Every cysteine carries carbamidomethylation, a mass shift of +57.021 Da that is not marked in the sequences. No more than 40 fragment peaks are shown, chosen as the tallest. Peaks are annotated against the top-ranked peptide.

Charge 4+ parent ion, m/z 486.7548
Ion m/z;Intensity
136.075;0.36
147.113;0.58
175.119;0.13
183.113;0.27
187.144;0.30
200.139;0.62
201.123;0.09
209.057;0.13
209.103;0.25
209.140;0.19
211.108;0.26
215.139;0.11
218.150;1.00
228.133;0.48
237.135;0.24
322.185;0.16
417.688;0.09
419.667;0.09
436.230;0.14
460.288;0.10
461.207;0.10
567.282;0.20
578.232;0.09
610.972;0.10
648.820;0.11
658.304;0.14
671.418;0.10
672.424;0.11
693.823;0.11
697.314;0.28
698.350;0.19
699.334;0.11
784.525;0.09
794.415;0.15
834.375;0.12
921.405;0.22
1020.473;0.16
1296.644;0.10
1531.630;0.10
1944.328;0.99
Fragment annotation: y1 +K at 147.113; y2 +A at 218.150; y6 at 697.314; y7 +H at 834.375; y7++ at 417.688; y8 +S at 921.405; y8++ at 461.207; y9 +V at 1020.473; y10++ +L at 567.282; y11++ +Y at 648.820; y12++ +V at 698.350; y16+++ at 610.972; b2 +LN at 228.133; y2-NH3 at 201.123; b2-NH3 at 211.108; b7-NH3 at 794.415; a2 at 200.139; internal AH at 209.103; internal HV-CO at 209.140; internal HV at 237.135; internal LAH at 322.185; internal NLAH at 436.230; Imm-Y at 136.075
Leading candidate: LNLAHVYLVSHNYSDAK 99%
Mods: none
Molecular formula: C88H134N24O26
Mass error: -0.0 ppm
Matched intensity: 67%
From protein: Tetratricopeptide TPR_2 repeat protein (Fjoh_2787, A5FG56)
Position in protein: 338-354
Taxon: Flavobacterium johnsoniae
Precursor neutral mass: 1942.990 Da

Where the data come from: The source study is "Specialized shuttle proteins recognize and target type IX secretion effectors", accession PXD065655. Sample: Flavobacterium johnsoniae. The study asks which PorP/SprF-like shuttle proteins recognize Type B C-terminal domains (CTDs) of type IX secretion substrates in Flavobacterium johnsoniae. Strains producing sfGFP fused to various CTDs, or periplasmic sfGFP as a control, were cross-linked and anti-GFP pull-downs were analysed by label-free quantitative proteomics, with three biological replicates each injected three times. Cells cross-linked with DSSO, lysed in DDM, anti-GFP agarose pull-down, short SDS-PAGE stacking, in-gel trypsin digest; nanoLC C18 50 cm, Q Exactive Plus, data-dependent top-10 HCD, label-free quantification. The protease used was trypsin. For these measurements the instrument was Q Exactive Plus. These are deconvoluted peaks, so an ion of higher charge, the precursor included, can appear at its 1+ m/z.